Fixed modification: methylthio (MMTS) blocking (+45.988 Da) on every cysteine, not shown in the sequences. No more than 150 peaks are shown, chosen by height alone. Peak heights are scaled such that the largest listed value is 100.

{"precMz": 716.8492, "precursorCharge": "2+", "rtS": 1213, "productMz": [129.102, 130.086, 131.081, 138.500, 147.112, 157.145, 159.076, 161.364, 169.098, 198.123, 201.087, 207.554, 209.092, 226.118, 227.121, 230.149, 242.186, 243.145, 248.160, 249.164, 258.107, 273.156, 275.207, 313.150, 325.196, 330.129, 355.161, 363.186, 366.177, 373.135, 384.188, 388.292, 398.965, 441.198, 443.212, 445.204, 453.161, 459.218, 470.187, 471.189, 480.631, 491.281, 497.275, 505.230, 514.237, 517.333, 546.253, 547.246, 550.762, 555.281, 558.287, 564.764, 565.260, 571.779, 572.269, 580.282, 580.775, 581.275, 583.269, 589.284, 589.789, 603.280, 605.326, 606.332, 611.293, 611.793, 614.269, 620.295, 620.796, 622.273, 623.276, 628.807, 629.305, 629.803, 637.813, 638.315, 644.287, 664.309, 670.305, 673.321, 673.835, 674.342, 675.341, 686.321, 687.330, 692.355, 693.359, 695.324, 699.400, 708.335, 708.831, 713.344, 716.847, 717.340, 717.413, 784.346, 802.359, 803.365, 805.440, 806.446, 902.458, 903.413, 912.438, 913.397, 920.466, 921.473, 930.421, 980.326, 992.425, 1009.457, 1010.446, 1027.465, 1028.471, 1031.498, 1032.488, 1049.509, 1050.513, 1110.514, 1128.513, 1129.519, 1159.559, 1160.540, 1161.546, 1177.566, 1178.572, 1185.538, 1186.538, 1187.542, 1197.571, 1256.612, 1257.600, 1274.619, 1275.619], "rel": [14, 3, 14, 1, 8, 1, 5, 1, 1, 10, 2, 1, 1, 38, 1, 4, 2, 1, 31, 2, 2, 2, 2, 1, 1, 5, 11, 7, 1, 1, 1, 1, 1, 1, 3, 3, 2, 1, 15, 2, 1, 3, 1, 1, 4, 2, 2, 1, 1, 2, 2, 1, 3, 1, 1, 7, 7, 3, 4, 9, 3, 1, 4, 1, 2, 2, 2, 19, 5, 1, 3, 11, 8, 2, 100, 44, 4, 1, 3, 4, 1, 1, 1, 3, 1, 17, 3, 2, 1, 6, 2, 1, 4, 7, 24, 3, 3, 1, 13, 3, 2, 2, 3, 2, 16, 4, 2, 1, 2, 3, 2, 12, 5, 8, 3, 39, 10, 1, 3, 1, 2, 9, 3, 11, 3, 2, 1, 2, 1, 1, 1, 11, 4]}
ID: SAPQEDISNKDTK (0.99)
Monoisotopic mass: 1431.6842 Da
Share of listed intensity explained: 76%
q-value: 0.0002
Organism: Marchantia polymorpha
Precursor neutral mass: 1431.684 Da
Explained peaks:
mz,ion
129.102,y1-H2O
130.086,y1-NH3
131.081,a2
147.112,y1
159.076,b2
169.098,AP internal
198.123,PQ-CO internal
226.118,PQ internal
227.121,PQ internal 13C
230.149,y2-H2O
243.145,NK internal
248.160,y2
249.164,y2 13C
258.107,QE internal
355.161,PQE internal
363.186,y3
366.177,b4-H2O
373.135,QED internal
384.188,b4
445.204,SNKD internal
459.218,NKDT internal
470.187,PQED internal
471.189,PQED internal 13C
491.281,y4
580.282,y10-H2O++
580.775,y10-NH3++
581.275,y10-NH3++ 13C
583.269,PQEDI internal
589.284,y10++
589.789,y10++ 13C
605.326,y5
606.332,y5 13C
628.807,y11-H2O++
629.305,y11-H2O++ 13C
629.803,y11-H2O++ 13C2
637.813,y11++
638.315,y11++ 13C
670.305,PQEDIS internal
674.342,y6-H2O
675.341,y6-H2O 13C
692.355,y6
693.359,y6 13C
708.335,prec-NH3++
708.831,prec-NH3++ 13C
716.847,prec++
805.440,y7
806.446,y7 13C
902.458,y8-H2O
920.466,y8
921.473,y8 13C
1031.498,y9-H2O
1032.488,y9-NH3
1049.509,y9
1050.513,y9 13C
1159.559,y10-H2O
1160.540,y10-NH3
1161.546,y10-NH3 13C
1177.566,y10
1178.572,y10 13C
1185.538,b11
1186.538,b11 13C
1187.542,b11 13C2
1256.612,y11-H2O
1257.600,y11-NH3
1274.619,y11
1275.619,y11 13C

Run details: Sampled organism(s): Marchantia polymorpha. enzyme=trypsin. Mass spectrometer Orbitrap Exploris 480, fragmentation HCD.